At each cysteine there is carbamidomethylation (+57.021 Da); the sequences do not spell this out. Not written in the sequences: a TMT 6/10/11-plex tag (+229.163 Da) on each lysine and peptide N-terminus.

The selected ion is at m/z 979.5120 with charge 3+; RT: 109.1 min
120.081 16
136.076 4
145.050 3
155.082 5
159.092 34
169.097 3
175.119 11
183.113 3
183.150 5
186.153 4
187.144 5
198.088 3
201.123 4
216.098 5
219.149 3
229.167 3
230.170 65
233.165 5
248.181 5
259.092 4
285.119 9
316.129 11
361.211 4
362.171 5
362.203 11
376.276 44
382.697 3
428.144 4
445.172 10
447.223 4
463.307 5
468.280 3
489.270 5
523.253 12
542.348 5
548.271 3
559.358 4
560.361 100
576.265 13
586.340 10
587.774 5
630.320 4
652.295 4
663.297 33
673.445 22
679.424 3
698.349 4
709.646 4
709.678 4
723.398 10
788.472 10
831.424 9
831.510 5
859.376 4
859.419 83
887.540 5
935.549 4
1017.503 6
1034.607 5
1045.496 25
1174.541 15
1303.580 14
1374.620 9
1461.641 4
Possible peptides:
* CGESPVWEEASQSLLFVDIPSK [0.99]
Mods: only the fixed ones | Calculated mass: 2935.5043 Da | Precursor error: +3.4 ppm | Intensity explained: 78% | Backbone bonds with an ion: 16 of 21 | Source protein: Regucalcin (Rgn, Q64374) | Residues: 16-37 | Taxon: Mus musculus
Interpreted peaks:
120.081 16 Imm-F
136.076 4 unassigned
145.050 3 unassigned
155.082 5 unassigned
159.092 34 Imm-W
169.097 3 unassigned
175.119 11 unassigned
183.113 3 internal-SL-18
183.150 5 unassigned
186.153 4 unassigned
187.144 5 unassigned
198.088 3 internal-SQ-18
201.123 4 internal-SL
216.098 5 internal-SQ
219.149 3 unassigned
229.167 3 unassigned
230.170 65 cleaved tag
233.165 5 unassigned
248.181 5 unassigned
259.092 4 internal-EE
285.119 9 unassigned
316.129 11 internal-WE
361.211 4 unassigned
362.171 5 internal-FVD
362.203 11 a1
376.276 44 y1
382.697 3 unassigned
428.144 4 unassigned
445.172 10 internal-WEE
447.223 4 b2
463.307 5 y2
468.280 3 unassigned
489.270 5 unassigned
523.253 12 unassigned
542.348 5 y3-18
548.271 3 a3
559.358 4 unassigned
560.361 100 y3
576.265 13 b3
586.340 10 unassigned
587.774 5 unassigned
630.320 4 unassigned
652.295 4 unassigned
663.297 33 b4
673.445 22 y4
679.424 3 unassigned
698.349 4 unassigned
709.646 4 unassigned
709.678 4 unassigned
723.398 10 unassigned
788.472 10 y5
831.424 9 a6
831.510 5 unassigned
859.376 4 unassigned
859.419 83 b6
887.540 5 y6
935.549 4 unassigned
1017.503 6 a7
1034.607 5 y7
1045.496 25 b7
1174.541 15 b8
1303.580 14 b9
1374.620 9 b10
1461.641 4 b11

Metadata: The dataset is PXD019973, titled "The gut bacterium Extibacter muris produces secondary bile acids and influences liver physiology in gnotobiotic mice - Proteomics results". The biological source of the sample is Mus musculus. Enzyme: trypsin. The peptides were measured on Q Exactive HF.